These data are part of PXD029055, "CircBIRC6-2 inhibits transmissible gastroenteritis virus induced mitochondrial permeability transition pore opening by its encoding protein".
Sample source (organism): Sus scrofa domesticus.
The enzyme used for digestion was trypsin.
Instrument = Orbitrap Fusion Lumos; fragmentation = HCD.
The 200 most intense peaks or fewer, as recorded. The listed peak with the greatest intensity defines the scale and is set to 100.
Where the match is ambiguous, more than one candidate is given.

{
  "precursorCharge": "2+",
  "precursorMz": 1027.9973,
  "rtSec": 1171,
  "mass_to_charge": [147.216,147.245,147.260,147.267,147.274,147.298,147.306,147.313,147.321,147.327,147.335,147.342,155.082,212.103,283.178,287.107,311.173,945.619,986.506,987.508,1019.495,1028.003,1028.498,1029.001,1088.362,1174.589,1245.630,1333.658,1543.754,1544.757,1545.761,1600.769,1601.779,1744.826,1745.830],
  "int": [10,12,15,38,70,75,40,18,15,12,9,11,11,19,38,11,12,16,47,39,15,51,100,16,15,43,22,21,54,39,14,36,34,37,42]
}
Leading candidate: GPGVGSGPGGSATSPQVEWTAR
Confidence: fairly confident, 90%
Formula: C87H135N27O31
Calculated monoisotopic mass: 2053.9817 Da
Matched intensity: 63%
Measured neutral mass: 2053.980 Da
Order taken from the database: G1-P2, G5-S6, P8-S11, T13-S14, P15-R22
Labelled peaks: 1028.50 is prec(2+)+i; 1543.75 is y15; 1028.00 is prec(2+); 986.51 is y8; 1174.59 is y10; 1745.83 is y18+i; 987.51 is y8+i; 1544.76 is y15+i; 283.18 is a4; 1744.83 is y18; 1600.77 is y16; 1601.78 is y16+i; 1245.63 is y11; 212.10 is b3; 1029.00 is prec(2+)+2i; 1019.50 is prec-NH3(2+); 1545.76 is y15+2i; 311.17 is b4; 155.08 is b2